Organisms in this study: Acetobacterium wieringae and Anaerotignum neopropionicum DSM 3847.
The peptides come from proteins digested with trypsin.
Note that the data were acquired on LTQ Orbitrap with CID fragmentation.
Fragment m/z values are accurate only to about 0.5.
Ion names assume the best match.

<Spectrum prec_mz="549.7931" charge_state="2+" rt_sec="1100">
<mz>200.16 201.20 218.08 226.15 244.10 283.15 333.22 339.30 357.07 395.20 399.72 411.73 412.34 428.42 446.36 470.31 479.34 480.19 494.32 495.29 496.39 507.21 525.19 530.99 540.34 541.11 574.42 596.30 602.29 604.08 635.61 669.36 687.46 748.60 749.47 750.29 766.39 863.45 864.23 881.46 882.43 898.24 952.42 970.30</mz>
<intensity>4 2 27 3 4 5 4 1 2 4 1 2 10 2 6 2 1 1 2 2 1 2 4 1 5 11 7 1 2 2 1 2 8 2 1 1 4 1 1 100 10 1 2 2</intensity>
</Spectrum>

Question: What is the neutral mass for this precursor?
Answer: Using (m/z − 1.00728) × 2, the mass is 1097.572 Da.

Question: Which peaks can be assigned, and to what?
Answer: 218.08 is y2 +AK | 333.22 is y3 +D | 446.36 is y4 +I | 574.42 is y5 +K | 687.46 is y6 +L | 283.15 is b3 +(pyro)-QGN | 412.34 is b4 +E | 525.19 is b5 +L | 766.39 is b7 +KI | 881.46 is b8 +D | 952.42 is b9 +A | 200.16 is y2-H2O | 669.36 is y6-H2O | 395.20 is b4-NH3 | 748.60 is b7-H2O | 541.11 is precursor-H2O 2+ | 882.43 is b8 isotope

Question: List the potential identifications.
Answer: (pyro)-QGNELKIDAK
How sure: 0.99

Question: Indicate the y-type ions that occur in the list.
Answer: y2, y3, y4, y5 and y6.

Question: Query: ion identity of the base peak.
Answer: The ion observed at m/z 881.46 is b8. It represents the first 8 residues (QGNELKID), charge 1+.